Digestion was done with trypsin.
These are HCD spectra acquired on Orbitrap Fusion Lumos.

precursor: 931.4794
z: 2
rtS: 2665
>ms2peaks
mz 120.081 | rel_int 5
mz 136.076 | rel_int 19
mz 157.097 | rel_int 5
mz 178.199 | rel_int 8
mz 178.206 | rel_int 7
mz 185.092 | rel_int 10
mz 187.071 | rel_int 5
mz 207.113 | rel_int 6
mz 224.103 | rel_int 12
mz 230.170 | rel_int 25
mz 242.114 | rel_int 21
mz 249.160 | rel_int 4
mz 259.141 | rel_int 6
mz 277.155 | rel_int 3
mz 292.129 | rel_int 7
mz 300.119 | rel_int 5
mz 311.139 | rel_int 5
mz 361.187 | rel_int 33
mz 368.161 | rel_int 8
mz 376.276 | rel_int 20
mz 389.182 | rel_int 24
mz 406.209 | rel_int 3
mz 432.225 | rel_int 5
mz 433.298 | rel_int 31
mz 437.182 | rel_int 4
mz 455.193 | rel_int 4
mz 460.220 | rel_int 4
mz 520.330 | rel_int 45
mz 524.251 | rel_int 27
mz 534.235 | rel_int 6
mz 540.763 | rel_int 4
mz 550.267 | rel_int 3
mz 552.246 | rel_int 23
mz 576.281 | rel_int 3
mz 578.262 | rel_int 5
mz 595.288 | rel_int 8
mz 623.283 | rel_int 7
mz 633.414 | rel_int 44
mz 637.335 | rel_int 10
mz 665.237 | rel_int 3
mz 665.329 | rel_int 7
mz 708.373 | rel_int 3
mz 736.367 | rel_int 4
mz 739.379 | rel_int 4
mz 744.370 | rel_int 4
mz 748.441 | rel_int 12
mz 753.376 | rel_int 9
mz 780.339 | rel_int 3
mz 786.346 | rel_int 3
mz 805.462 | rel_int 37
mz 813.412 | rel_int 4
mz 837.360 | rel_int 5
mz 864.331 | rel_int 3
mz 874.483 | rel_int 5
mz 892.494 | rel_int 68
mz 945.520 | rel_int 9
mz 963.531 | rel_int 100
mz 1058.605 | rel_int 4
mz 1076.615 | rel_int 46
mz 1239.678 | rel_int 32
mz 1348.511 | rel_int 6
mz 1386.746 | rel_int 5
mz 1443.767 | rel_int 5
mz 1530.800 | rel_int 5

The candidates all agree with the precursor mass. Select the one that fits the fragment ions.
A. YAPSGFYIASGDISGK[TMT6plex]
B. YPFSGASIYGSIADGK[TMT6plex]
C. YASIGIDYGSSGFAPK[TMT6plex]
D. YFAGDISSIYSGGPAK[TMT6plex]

Which one? A, YAPSGFYIASGDISGK[TMT6plex].

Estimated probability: 99%
Matched peaks: 376.276 -> y1 | 433.298 -> y2 | 520.330 -> y3 | 633.414 -> y4 | 748.441 -> y5 | 805.462 -> y6 | 892.494 -> y7 | 963.531 -> y8 | 1076.615 -> y9 | 1239.678 -> y10 | 1386.746 -> y11 | 1443.767 -> y12 | 1530.800 -> y13 | 623.283 -> b6 | 786.346 -> b7 | 874.483 -> y7-H2O | 945.520 -> y8-H2O | 1058.605 -> y9-H2O | 207.113 -> a2 | 595.288 -> a6 | 157.097 -> internal PS-CO | 185.092 -> internal PS | 224.103 -> internal PSG-H2O | 242.114 -> internal PSG | 249.160 -> internal YI-CO | 277.155 -> internal YI | 292.129 -> internal SGF | 311.139 -> internal FY | 368.161 -> internal GFY | 389.182 -> internal PSGF | 455.193 -> internal SGFY | 552.246 -> internal PSGFY | 665.329 -> internal PSGFYI | 120.081 -> imm. F | 136.076 -> imm. Y | 230.170 -> whole tag